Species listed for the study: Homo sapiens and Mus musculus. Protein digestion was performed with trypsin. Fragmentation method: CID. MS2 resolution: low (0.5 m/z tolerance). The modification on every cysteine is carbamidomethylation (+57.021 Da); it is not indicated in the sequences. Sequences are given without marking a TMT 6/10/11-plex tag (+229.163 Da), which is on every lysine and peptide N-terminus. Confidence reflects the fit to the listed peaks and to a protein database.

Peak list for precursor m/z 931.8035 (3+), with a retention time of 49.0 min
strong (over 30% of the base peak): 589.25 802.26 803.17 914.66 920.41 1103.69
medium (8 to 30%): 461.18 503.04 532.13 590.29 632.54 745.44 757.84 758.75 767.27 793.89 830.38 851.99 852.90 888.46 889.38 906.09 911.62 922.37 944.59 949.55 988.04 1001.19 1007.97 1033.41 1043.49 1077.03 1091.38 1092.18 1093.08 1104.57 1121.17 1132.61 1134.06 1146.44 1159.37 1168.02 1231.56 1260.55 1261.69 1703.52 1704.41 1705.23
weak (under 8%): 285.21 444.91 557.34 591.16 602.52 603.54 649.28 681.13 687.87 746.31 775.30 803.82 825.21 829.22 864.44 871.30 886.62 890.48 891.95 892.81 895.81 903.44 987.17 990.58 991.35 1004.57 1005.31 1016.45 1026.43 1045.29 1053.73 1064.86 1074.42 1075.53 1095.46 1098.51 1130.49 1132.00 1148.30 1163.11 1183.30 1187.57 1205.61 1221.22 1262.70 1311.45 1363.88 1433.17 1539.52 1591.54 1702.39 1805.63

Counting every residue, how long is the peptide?
Peptide length = 33 residues.

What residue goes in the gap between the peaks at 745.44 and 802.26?
gap=56.82; residue=glycine (G); residue mass=57.02

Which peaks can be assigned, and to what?
461.18 [y5]; 532.13 [y6]; 589.25 [y7]; 745.44 [y9]; 802.26 [y10]; 889.38 [y11]; 990.58 [y12]; 1091.38 [y13]; 1261.69 [y15]; 775.30 [b7]; 1004.57 [b10]; 1075.53 [b11]; 1146.44 [b12]; 1260.55 [b14]; 687.87 [b16^2]; 851.99 [b20^2]; 1231.56 [b30^2]; 871.30 [y11-18]; 757.84 [b18-18^2]; 767.27 [y19^2 or b18^2]; 1262.70 [y15 isotope]

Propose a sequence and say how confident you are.
1. STAGTGASAAAAGGGGSAAVTTSGGVGAGAGTR (confidence 98%)

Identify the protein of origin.
Arf-GAP with GTPase, ANK repeat and PH domain-containing protein 2 (Agap2, Q3UHD9, Mus musculus), residues 226 to 258.